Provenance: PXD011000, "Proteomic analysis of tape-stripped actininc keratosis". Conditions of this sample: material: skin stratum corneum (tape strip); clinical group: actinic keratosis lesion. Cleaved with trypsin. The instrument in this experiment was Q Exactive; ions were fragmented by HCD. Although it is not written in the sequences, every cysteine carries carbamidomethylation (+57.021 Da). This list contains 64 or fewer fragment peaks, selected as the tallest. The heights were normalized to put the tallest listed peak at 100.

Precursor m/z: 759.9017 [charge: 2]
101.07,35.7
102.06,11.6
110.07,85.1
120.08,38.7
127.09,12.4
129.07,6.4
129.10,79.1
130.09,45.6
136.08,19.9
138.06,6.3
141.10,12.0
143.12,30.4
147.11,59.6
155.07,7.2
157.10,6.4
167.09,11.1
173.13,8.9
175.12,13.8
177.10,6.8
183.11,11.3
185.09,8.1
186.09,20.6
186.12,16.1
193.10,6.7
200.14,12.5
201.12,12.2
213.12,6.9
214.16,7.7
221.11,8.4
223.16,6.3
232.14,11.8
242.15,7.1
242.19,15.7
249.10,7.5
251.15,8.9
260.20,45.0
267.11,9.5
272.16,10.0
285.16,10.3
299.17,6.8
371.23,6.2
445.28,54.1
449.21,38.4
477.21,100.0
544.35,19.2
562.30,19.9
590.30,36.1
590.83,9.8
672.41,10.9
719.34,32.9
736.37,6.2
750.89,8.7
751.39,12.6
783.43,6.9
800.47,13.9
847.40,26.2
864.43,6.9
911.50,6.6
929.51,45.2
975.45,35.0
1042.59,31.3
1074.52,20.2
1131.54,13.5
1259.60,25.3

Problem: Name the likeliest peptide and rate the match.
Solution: [Gln->pyro-Glu]-QVEHLEQQVGQLK
Estimated probability: 0.99
Could also be: nothing close

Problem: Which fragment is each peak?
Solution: {"147.11": "y1+", "260.20": "y2+", "445.28": "y4+", "544.35": "y5+", "672.41": "y6+", "800.47": "y7+", "929.51": "y8+", "1042.59": "y9+", "477.21": "b4+", "590.30": "b5+", "719.34": "b6+", "847.40": "b7+", "975.45": "b8+", "1074.52": "b9+", "1131.54": "b10+", "1259.60": "b11+", "129.10": "y1-H2O+", "130.09": "y1-NH3+", "242.19": "y2-H2O+", "371.23": "y3-NH3+", "783.43": "y7-NH3+", "911.50": "y8-H2O+", "193.10": "b2-H2O+", "183.11": "a2+", "449.21": "a4+", "562.30": "a5+", "750.89": "parent-H2O++", "751.39": "parent-NH3++", "157.10": "int. VG", "186.09": "int. GQ", "214.16": "int. QL-CO", "223.16": "int. HL-CO", "242.15": "int. QL", "249.10": "int. EH-H2O", "251.15": "int. HL", "267.11": "int. EH", "285.16": "int. QVG", "299.17": "int. GQL", "101.07": "immonium Q", "102.06": "immonium E", "110.07": "immonium H"}

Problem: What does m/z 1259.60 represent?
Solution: The ion b11+ accounts for m/z 1259.60: the first 11 residues (QVEHLEQQVGQ), charge 1+.

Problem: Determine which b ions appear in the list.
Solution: b4, b5, b6, b7, b8, b9, b10 and b11.